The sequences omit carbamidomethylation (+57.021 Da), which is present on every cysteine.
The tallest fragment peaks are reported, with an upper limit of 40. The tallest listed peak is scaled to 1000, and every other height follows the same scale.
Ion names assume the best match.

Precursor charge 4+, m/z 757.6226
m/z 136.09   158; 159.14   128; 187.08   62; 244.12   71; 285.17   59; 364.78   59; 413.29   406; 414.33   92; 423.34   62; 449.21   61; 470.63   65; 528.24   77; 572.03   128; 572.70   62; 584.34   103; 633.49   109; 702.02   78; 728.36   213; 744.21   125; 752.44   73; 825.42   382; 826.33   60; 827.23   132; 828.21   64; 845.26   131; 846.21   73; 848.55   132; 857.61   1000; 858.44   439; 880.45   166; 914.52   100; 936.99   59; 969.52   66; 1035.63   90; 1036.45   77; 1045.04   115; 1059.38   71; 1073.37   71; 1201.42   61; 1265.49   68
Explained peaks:
244.12,y5^2
584.34,y6 +P
1265.49,y12
633.49,y12^2
702.02,y13^2 +H
752.44,y14^2 +T
857.61,y16^2 +PL
572.03,y16^3
1035.63,y19^2 +DQL
728.36,y20^3 +L
285.17,b2 +HF
528.24,b4 +NE
744.21,b6 +SE
845.26,b7 +T
423.34,b7^2
1073.37,b9 +LD
1201.42,b10 +Q
848.55,y16-H2O^2
827.23,b7-H2O
846.21,b7+i
Suggested sequence: HFNESETLDQLPLTHPEHFGNPVVGGR
Confidence: secure, 99%
Modifications: none; Formula: C134H199N39O42; Precursor error: -0.7 ppm; From protein: Hat-trick, isoform D (htk, Q9VWP5); Taxon: Drosophila melanogaster; Observed mass: 3026.461 Da

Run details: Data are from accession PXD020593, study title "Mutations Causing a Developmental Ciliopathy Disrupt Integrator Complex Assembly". Organisms in this study: Drosophila melanogaster and Homo sapiens. Sample details: strain: S2. Digest: trypsin. Analysis was carried out on Orbitrap Fusion. Expect fragment mass errors of up to 0.5 m/z.